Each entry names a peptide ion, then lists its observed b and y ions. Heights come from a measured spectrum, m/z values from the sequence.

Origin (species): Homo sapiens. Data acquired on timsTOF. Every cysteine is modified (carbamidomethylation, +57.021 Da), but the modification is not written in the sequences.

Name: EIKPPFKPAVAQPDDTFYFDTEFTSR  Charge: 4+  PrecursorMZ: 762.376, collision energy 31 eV
262.151 | 66 [y2]
363.199 | 45 [y3]
370.682 | 86 [y6^2]
371.229 | 36 [b3]
428.196 | 63 [y7^2]
469.279 | 57 [b8^2]
501.730 | 43 [y8^2]
510.267 | 44 [y4]
554.332 | 47 [b10^2]
583.262 | 78 [y9^2]
639.310 | 47 [y5]
653.880 | 79 [b12^2]
656.796 | 59 [y10^2]
702.406 | 44 [b13^2]
712.403 | 31 [b6]
740.357 | 50 [y6]
817.433 | 84 [b15^2]
855.384 | 48 [y7]
867.957 | 100 [b16^2]
937.551 | 15 [b8]
941.491 | 14 [b17^2]
1002.453 | 47 [y8]
1023.023 | 10 [b18^2]
1096.557 | 56 [b19^2]
1154.070 | 58 [b20^2]
1165.516 | 16 [y9]
1306.752 | 24 [b12]
1528.659 | 32 [y12]

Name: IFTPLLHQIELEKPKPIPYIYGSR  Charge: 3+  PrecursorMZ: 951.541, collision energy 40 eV
362.207 | 33 [b3]
459.260 | 39 [b4]
572.344 | 40 [b5]
645.864 | 58 [y11^2]
685.428 | 48 [b6]
709.911 | 100 [y12^2]
855.436 | 55 [y7]
952.038 | 52 [y16^2]
1065.573 | 54 [y9]
1084.597 | 85 [y18^2]
1192.672 | 21 [b10]
1246.207 | 48 [y21^2]
1296.731 | 34 [y22^2]
1305.757 | 26 [b11]
1547.858 | 14 [y13]

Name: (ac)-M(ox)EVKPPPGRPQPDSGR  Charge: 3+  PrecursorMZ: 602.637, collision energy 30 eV
319.096 | 25 [b2]
319.172 | 11 [y3]
370.686 | 30 [b6^2]
378.685 | 19 [y7^2]
418.164 | 32 [b3]
525.774 | 29 [b9^2]
531.252 | 17 [y5]
533.773 | 22 [y10^2]
574.300 | 25 [b10^2]
582.299 | 28 [y11^2]
630.826 | 100 [y12^2]
643.312 | 18 [b5]
694.873 | 35 [y13^2]
744.369 | 14 [b13^2]
744.408 | 35 [y14^2]
756.363 | 33 [y7]
808.929 | 23 [y15^2]
837.417 | 17 [b7]
1066.539 | 21 [y10]

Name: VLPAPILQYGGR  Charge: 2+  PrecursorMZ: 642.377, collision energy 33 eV
213.160 | 55 [b2]
310.213 | 58 [b3]
381.250 | 100 [b4]
452.225 | 46 [y4]
580.284 | 36 [y5]
693.368 | 78 [y6]
704.471 | 19 [b7]
806.452 | 56 [y7]
903.505 | 95 [y8]
974.542 | 54 [y9]
1071.595 | 54 [y10]
1184.679 | 47 [y11]